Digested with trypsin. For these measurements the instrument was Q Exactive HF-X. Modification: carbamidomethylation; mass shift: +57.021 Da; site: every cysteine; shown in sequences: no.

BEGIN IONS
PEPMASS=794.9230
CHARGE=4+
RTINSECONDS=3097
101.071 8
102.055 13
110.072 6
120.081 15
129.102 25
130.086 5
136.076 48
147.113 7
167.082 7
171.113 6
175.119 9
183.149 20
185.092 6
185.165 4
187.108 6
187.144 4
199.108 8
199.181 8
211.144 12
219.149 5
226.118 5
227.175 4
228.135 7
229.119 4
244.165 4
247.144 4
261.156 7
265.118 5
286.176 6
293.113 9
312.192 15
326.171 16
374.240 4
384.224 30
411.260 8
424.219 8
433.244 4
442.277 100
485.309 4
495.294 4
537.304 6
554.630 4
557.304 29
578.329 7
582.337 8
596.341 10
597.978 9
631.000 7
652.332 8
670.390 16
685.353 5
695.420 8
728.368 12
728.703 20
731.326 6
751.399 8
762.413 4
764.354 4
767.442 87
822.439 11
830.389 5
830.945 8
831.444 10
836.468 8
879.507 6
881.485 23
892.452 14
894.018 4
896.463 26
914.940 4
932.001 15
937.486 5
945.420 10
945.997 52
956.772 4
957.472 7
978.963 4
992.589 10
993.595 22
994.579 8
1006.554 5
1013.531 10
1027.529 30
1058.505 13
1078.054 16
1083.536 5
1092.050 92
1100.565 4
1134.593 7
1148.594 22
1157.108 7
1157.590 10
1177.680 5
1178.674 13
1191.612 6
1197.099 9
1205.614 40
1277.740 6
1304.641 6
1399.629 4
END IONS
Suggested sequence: ILQVEREGALHREEMVYELNPLDPLGR
Est. probability: 99%
PTMs: none; Formula: C139H226N40O43S; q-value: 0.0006; Precursor neutral mass: 3175.663 Da
Fragment matches: y1 = 175.119 | y4 = 442.277 | y5 = 557.304 | y6 = 670.390 | y7 = 767.442 | y7(2+) = 384.224 | y8 = 881.485 | b2 = 227.175 | b14(2+) = 830.945 | b15(2+) = 896.463 | b15(3+) = 597.978 | b16(2+) = 945.997 | b16(3+) = 631.000 | b17(2+) = 1027.529 | b17(3+) = 685.353 | b18(2+) = 1092.050 | b18(3+) = 728.368 | b19(2+) = 1148.594 | b20(2+) = 1205.614 | y16-17(2+) = 957.472 | b16-17(2+) = 937.486 | b18-17(2+) = 1083.536 | b20-17(2+) = 1197.099 | a2 = 199.181 | internal LG = 171.113 | internal PL-28 = 183.149 | internal PL = 211.144 | internal QV = 228.135 | internal VE = 229.119 | internal YE-28 = 265.118 | internal YE = 293.113 | internal PLD = 326.171 | immonium Q = 101.071 | immonium E = 102.055 | immonium H = 110.072 | immonium Y = 136.076 | b18(3+) iso1 = 728.703 | b14(2+) iso1 = 831.444